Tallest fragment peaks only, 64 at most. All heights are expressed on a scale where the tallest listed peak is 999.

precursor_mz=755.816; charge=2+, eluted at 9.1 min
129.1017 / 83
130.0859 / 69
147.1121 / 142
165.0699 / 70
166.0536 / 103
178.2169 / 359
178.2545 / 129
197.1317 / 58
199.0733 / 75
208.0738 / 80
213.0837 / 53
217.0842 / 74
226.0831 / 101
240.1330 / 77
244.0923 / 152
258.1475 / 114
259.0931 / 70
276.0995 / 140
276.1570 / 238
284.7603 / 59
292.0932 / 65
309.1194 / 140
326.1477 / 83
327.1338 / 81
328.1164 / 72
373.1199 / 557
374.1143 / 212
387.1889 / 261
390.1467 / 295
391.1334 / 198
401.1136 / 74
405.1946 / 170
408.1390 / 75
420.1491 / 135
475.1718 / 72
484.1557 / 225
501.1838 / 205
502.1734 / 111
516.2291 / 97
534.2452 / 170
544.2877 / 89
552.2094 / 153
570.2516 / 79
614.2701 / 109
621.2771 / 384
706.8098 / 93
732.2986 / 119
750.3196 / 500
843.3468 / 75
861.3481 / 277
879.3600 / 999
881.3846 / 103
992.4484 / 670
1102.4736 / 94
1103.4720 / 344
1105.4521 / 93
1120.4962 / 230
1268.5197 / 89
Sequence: ENM(+15.99)QLEESEEEK
Match probability: 99%
Modifications: oxidation on M3; Formula: C59H95N15O29S; Bond coverage: 10 of 11; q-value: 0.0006; Stretches of unproven order: E1-N2
Assigned peaks:
mz,ion
879.3600,y7
992.4484,y8
373.1199,b3-H2O
750.3196,y6
621.2771,y5
1103.4720,y9-NH3
390.1467,NM(+15.99)Q internal
861.3481,y7-H2O
387.1889,y3-H2O
276.1570,y2
1120.4962,y9
501.1838,b4-H2O
391.1334,b3
534.2452,y4
405.1946,y3
244.0923,b2
147.1121,y1
732.2986,y6-H2O
258.1475,y2-H2O
614.2701,b5-H2O
226.0831,b2-H2O
516.2291,y4-H2O
1102.4736,y9-H2O
129.1017,y1-H2O
327.1338,b3-CH4SO
199.0733,ES-H2O internal
217.0842,ES internal
475.1718,EESE internal
259.0931,EE internal
130.0859,y1-NH3

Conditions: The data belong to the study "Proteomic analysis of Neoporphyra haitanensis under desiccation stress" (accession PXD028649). Species of origin: Pyropia haitanensis. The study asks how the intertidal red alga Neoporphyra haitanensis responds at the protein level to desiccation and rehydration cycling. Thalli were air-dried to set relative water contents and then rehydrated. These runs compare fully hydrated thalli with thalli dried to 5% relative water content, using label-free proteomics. Freeze-dried thalli lysed in SDT buffer, acetone-precipitated, trypsin-digested, desalted; peptides fractionated and analysed by nano-LC (Easy-nLC 1200, PepMap C18) MS/MS on an Orbitrap Fusion Lumos; label-free quantification. Experimental condition: material: thalli; treatment: hydrated (control). The peptides come from proteins digested with trypsin. Spectra were acquired by HCD fragmentation; the instrument was Orbitrap Fusion Lumos.